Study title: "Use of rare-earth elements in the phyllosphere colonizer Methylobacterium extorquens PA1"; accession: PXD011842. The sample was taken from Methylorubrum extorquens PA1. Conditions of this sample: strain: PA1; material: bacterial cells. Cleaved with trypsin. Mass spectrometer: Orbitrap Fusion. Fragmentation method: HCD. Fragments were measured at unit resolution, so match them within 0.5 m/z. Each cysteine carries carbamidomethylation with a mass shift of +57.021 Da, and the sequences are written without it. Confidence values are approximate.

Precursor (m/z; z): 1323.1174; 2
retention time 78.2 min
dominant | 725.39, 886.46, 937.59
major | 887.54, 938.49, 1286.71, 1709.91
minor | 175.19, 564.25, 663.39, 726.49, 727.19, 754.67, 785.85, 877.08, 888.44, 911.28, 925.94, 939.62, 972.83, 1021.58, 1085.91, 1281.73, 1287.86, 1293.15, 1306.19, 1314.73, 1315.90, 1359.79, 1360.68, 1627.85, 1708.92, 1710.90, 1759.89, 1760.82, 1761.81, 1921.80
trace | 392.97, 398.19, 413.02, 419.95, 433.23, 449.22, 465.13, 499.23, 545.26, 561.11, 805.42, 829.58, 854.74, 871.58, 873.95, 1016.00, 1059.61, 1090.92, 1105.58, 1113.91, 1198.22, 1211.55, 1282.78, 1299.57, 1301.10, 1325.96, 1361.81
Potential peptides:
  AYGLRPIDGPFGDFSDPDGYTSAAR (fairly high)
Chemical formula: C118H169N31O39 | Calculated mass: 2644.2194 Da | Error: +0.3 ppm | Source protein: CoA ester lyase (mclA, P71503) | Location: 219-243 | Organism: Methylorubrum extorquens
Fragment annotation: 175.19 is y1, 725.39 is y7, 726.49 is y7 iso1, 754.67 is b7-NH3, 871.58 is y17-H2O^2, 886.46 is b8, 887.54 is b8 iso1, 937.59 is y9, 938.49 is y9 iso1, 1286.71 is y12, 1359.79 is b13, 1708.92 is b16, 1709.91 is b16 iso1, 1759.89 is y17, 1760.82 is y17 iso1